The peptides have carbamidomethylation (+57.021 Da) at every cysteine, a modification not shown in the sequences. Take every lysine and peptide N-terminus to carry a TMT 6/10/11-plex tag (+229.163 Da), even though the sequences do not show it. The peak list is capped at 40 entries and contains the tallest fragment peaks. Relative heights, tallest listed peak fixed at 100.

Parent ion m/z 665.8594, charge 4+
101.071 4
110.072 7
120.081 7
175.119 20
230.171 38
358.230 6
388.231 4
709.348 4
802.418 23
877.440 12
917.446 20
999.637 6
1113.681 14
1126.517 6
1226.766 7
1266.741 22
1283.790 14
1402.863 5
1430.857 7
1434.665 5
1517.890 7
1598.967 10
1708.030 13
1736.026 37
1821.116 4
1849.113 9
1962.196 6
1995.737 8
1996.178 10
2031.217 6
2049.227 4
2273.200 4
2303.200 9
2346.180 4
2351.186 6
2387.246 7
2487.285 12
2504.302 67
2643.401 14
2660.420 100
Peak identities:
175.12  y(1) +R
388.23  y(3) +NV
802.42  y(6) +REE
917.45  y(7) +D
1434.67  y(12)
2303.20  y(18)
358.23  b(1) +Q
999.64  b(5)
1113.68  b(6) +N
1226.77  b(7) +L
1283.79  b(8) +G
1430.86  b(9) +F
1517.89  b(10) +S
2273.20  b(16)
2387.25  b(17) +N
1126.52  y(9)-NH3
1402.86  a(9)
2660.42  precursor
101.07  imm Q
120.08  imm F
230.17  cleaved tag
Suggested sequence: QGLNKNLGFSPEDREENVR
Estimated confidence: very high
Mods: only the fixed ones; Calculated monoisotopic mass: 2659.4084 Da; Precursor mass error: +0.0 ppm; From protein: Bifunctional 3'-phosphoadenosine 5'-phosphosulfate synthase 1 (PAPSS1, O43252); Residues: 93-111; Taxon: Homo sapiens; Residues the ladder does not order: G2-K5, P11-E12, R14-E16

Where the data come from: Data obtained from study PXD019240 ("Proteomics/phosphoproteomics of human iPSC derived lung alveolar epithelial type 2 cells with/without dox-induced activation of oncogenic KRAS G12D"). Organism: Homo sapiens. Conditions of this sample: strain: iPSC line with NKX2-1 GFP and SFTPC tdTomato reporters; material: iPSC-derived alveolar epithelial type 2 cells; genotype: doxycycline-inducible KRAS G12D in AAVS1; extract: whole proteome; tmt mix: doxycycline vs vehicle. Digestion enzyme: trypsin. These spectra were measured on Q Exactive HF-X. Processing: isotope clusters collapsed and converted to charge 1; other peaks left as measured.